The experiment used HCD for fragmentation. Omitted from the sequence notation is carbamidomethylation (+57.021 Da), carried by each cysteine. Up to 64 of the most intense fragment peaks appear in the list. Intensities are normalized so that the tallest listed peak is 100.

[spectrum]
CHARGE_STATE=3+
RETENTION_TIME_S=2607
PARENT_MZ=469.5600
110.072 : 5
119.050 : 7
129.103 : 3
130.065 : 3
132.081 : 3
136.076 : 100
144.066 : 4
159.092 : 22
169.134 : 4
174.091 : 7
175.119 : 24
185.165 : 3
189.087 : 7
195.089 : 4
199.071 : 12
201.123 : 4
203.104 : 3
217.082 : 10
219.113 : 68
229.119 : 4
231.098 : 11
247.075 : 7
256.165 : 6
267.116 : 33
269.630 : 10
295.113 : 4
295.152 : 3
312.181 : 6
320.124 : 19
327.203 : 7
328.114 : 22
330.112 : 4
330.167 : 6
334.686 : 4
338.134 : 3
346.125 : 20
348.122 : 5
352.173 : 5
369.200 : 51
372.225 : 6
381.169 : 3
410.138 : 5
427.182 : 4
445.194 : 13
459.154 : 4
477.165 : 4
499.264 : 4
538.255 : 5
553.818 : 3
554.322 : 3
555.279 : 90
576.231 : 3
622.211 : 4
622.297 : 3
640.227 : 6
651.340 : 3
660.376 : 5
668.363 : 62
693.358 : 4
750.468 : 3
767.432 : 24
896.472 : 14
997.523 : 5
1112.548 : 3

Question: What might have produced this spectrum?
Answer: YMDTEVLWGHR (90%)

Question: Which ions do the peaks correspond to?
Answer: {"110.072": "imm. H", "136.076": "imm. Y", "159.092": "imm. W", "175.119": "y1", "189.087": "int DT-CO", "195.089": "int GH", "199.071": "int DT-H2O", "201.123": "int EV-CO", "203.104": "int TE-CO", "217.082": "int DT", "229.119": "int EV", "231.098": "int TE", "247.075": "int MD", "267.116": "a2", "269.630": "y4-NH3++", "295.113": "b2", "295.152": "y2-NH3", "312.181": "y2", "328.114": "int DTE-H2O", "330.112": "int MDT-H2O", "330.167": "int TEV", "334.686": "y5++", "346.125": "int DTE", "348.122": "int MDT", "352.173": "y3-NH3", "369.200": "y3", "381.169": "int WGH", "410.138": "b3", "445.194": "int DTEV", "477.165": "int MDTE", "499.264": "y8++", "538.255": "y4-NH3", "555.279": "y4", "622.297": "y10++", "640.227": "b5", "651.340": "y5-NH3", "668.363": "y5", "767.432": "y6", "896.472": "y7", "997.523": "y8", "1112.548": "y9"}